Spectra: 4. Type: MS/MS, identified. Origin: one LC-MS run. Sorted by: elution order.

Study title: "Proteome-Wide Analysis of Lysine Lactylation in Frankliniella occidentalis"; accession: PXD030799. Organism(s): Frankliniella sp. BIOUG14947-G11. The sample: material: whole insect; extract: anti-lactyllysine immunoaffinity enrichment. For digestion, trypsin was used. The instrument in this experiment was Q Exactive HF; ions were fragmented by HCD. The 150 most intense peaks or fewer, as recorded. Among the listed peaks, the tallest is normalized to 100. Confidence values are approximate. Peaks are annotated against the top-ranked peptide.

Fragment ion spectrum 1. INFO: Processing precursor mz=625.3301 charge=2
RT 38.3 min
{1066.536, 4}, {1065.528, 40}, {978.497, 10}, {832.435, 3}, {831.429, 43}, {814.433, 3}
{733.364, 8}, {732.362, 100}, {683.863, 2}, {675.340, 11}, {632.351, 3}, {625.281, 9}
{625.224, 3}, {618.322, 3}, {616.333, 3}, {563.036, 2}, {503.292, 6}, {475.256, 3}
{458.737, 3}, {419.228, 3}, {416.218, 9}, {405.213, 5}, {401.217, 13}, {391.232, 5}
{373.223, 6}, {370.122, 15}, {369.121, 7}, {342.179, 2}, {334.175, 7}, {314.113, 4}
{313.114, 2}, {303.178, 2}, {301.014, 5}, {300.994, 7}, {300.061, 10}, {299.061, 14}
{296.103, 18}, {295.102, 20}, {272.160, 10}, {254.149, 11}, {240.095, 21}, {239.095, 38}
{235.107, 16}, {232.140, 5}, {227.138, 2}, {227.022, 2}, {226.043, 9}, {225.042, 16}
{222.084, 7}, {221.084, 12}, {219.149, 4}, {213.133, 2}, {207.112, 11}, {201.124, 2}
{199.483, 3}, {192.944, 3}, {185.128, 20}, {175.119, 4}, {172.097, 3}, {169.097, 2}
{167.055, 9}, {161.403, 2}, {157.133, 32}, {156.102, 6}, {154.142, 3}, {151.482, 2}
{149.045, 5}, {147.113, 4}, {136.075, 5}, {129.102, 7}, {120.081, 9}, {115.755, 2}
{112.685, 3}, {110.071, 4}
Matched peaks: 120.081 -> Imm-F; 157.133 -> a2; 175.119 -> y1; 185.128 -> b2; 201.124 -> int. IS; 207.112 -> int. SF-CO; 232.140 -> y2; 235.107 -> int. SF; 254.149 -> b3-H2O; 272.160 -> b3; 303.178 -> y3; 334.175 -> int. SFV; 391.232 -> a4; 401.217 -> b4-H2O; 416.218 -> y8++; 419.228 -> b4; 503.292 -> y4; 618.322 -> y5; 675.340 -> y6; 732.362 -> y7; 733.364 -> y7 13C; 831.429 -> y8; 832.435 -> y8 13C; 978.497 -> y9; 1065.528 -> y10; 1066.536 -> y10 13C
Interpretation: AISFVGGDK[Lactyl]AGR [90%]

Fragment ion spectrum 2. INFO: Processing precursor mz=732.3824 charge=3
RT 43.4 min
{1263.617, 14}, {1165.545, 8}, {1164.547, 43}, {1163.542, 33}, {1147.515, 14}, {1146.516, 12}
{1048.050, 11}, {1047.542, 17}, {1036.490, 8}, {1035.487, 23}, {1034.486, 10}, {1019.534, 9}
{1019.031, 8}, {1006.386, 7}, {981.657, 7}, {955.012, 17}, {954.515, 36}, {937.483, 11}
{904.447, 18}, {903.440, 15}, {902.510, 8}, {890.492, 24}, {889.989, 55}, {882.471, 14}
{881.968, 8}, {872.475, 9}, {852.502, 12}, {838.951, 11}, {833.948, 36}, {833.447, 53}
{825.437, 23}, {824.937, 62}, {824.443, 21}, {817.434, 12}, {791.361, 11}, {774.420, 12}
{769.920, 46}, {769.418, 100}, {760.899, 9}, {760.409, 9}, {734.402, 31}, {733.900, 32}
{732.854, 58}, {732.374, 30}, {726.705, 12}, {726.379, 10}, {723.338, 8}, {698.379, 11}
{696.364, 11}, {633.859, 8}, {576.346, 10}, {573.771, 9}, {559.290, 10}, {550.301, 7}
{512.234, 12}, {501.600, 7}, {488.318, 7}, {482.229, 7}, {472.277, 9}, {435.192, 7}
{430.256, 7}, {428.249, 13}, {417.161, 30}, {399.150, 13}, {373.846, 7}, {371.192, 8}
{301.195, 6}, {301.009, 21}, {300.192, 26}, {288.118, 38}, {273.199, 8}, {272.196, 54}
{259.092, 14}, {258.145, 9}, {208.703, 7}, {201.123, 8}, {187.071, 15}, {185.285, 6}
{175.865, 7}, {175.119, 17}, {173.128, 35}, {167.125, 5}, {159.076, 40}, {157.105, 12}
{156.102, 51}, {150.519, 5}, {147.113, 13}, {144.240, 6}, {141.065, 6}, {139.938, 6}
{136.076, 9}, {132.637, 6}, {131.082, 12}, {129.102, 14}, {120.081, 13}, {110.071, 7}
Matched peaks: 110.071 -> Imm-H; 129.102 -> y1-H2O; 131.082 -> a2; 141.065 -> b2-H2O; 147.113 -> y1; 159.076 -> b2; 187.071 -> int. GE; 259.092 -> int. EE; 272.196 -> int. K[Lactyl]V-CO; 273.199 -> int. K[Lactyl]V-CO 13C; 288.118 -> b3; 300.192 -> int. K[Lactyl]V; 301.195 -> int. K[Lactyl]V 13C; 371.192 -> int. ELQ; 399.150 -> b4-H2O; 417.161 -> b4; 488.318 -> y4; 512.234 -> b5-H2O; 576.346 -> y9++; 633.859 -> y10++; 698.379 -> y11++; 726.379 -> precursor-H2O+++; 760.409 -> y13-H2O++; 760.899 -> y13-NH3++; 769.418 -> y13++; 769.920 -> y13++ 13C; 824.443 -> y14-H2O++; 824.937 -> y14-NH3++; 825.437 -> y14-NH3++ 13C; 833.447 -> y14++; 833.948 -> y14++ 13C; 852.502 -> y7; 889.989 -> y15++; 890.492 -> y15++ 13C; 954.515 -> y16++; 955.012 -> y16++ 13C; 1019.031 -> y17++; 1019.534 -> y17++ 13C; 1047.542 -> y18++; 1048.050 -> y18++ 13C
Interpretation: TGEELQAAEDK[Lactyl]VNHLNKVK [85%]

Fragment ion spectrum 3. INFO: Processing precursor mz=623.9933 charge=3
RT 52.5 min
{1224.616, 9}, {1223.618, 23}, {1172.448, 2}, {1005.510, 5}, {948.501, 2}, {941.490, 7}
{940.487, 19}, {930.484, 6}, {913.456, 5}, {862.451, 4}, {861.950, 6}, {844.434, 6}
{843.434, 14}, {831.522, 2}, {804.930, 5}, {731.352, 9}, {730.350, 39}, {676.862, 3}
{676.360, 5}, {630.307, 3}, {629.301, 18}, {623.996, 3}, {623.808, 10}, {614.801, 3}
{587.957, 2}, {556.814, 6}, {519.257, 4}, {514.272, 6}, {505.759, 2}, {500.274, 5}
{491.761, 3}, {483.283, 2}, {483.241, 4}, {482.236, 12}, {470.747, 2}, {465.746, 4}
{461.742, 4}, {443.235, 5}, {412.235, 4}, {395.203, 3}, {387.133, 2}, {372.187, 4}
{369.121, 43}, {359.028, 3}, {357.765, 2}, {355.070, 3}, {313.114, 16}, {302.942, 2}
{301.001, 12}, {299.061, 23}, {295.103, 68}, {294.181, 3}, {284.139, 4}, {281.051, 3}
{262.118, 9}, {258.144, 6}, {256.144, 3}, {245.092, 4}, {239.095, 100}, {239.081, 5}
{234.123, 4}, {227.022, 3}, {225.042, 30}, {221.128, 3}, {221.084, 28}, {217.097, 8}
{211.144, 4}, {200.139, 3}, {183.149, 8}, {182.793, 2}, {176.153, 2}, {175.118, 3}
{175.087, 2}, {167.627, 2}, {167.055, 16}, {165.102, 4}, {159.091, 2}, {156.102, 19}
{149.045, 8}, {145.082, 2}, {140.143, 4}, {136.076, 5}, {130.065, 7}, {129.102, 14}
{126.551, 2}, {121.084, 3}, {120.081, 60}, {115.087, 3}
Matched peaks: 120.081 -> Imm-F; 121.084 -> Imm-F 13C; 136.076 -> Imm-Y; 159.091 -> Imm-W; 175.118 -> y1; 234.123 -> a2; 245.092 -> b2-NH3; 262.118 -> b2; 372.187 -> int. NGK[Lactyl]; 395.203 -> y3; 412.235 -> int. KPW; 461.742 -> y8-H2O++; 465.746 -> b7++; 470.747 -> y8++; 482.236 -> y4; 483.241 -> y4 13C; 505.759 -> b8-NH3++; 514.272 -> b8++; 519.257 -> b4; 623.996 -> precursor+++; 629.301 -> y5; 630.307 -> y5 13C; 676.360 -> y11++; 676.862 -> y11++ 13C; 730.350 -> y6; 731.352 -> y6 13C; 804.930 -> y13++; 843.434 -> y7; 844.434 -> y7 13C; 861.950 -> y14++; 862.451 -> y14++ 13C; 913.456 -> b7-NH3; 930.484 -> b7; 940.487 -> y8; 941.490 -> y8 13C; 1223.618 -> y10; 1224.616 -> y10 13C
Interpretation: FNGK[Lactyl]KPWPLTFSYGR [85%]

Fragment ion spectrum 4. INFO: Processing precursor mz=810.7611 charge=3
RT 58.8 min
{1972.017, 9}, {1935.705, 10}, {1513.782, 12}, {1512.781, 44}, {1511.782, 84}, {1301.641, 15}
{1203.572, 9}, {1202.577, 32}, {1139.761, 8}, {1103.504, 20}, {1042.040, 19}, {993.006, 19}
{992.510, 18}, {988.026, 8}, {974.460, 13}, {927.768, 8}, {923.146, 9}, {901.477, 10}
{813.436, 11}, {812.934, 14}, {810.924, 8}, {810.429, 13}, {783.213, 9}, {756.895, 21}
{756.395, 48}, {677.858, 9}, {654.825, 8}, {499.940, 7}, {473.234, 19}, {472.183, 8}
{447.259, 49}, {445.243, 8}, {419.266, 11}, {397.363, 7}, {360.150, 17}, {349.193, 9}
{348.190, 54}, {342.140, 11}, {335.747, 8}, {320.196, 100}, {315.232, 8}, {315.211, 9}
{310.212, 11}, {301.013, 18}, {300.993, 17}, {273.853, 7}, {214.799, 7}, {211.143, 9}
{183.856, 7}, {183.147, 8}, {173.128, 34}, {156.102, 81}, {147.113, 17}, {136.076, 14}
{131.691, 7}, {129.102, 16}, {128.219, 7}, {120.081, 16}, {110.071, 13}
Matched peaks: 110.071 -> Imm-H; 120.081 -> Imm-F; 129.102 -> y1-H2O; 147.113 -> y1; 173.128 -> a1; 183.147 -> int. LP-CO; 211.143 -> int. LP; 310.212 -> int. PLV; 320.196 -> a2; 348.190 -> b2; 349.193 -> b2 13C; 360.150 -> int. SSNA; 419.266 -> a3; 447.259 -> b3; 756.395 -> y13++; 756.895 -> y13++ 13C; 812.934 -> y14++; 813.436 -> y14++ 13C; 901.477 -> b8-H2O; 974.460 -> y8; 992.510 -> b17++; 993.006 -> b17++ 13C; 1042.040 -> y19++; 1103.504 -> y9; 1202.577 -> y10; 1203.572 -> y10 13C; 1301.641 -> y11; 1511.782 -> y13; 1512.781 -> y13 13C; 1513.782 -> y13 13C2
Interpretation: K[Lactyl]FVSSNALPLVVEFNHETAQK [90%]